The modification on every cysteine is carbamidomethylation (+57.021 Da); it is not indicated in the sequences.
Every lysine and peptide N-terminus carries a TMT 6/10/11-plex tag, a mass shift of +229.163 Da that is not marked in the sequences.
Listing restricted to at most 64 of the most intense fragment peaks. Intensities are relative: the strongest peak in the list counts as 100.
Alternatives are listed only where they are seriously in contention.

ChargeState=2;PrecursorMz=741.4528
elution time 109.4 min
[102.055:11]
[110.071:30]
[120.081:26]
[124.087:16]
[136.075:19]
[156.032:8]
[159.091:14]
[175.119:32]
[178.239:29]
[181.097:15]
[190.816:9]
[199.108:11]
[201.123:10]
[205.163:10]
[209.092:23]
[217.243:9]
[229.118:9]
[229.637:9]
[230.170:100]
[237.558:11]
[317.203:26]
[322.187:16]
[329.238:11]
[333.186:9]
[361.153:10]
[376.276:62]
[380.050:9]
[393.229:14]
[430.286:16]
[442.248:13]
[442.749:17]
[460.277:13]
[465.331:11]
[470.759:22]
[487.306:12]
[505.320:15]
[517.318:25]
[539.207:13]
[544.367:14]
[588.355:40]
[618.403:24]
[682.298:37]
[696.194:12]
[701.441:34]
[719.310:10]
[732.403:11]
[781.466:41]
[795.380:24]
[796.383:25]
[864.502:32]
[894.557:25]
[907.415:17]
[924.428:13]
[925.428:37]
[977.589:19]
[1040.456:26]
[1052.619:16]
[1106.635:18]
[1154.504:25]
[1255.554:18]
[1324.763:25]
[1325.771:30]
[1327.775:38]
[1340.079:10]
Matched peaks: 376.276 = y1 | 505.320 = y2 | 618.403 = y3 | 781.466 = y4 | 894.557 = y5 | 1052.619 = y7 | 317.203 = b1 | 430.286 = b2 | 517.318 = b3 | 588.355 = b4 | 701.441 = b5 | 864.502 = b6 | 977.589 = b7 | 1106.635 = b8 | 487.306 = y2-H2O | 102.055 = Imm-E | 136.075 = Imm-Y | 230.170 = tag ion
Assignment: SLSAIYLEK
Confidence in the match: very high, 99%
Could also be: none close
Mods: only the fixed ones
Calculated monoisotopic mass: 1480.8907 Da
Error: +0.3 ppm
Share of listed intensity explained: 40%
Cleavages seen: 8 of 8
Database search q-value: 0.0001
Protein: Plectin (PYGM, A0ABI7VTX6)
Position in protein: 1465-1473
Organism: Felis catus
Precursor neutral mass: 1480.891 Da

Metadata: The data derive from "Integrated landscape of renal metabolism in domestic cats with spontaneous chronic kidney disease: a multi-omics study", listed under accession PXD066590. Organism(s): Felis catus. Conditions of this sample: material: kidney medulla. The peptides result from digestion with trypsin. Analysis was carried out on Orbitrap Fusion Lumos.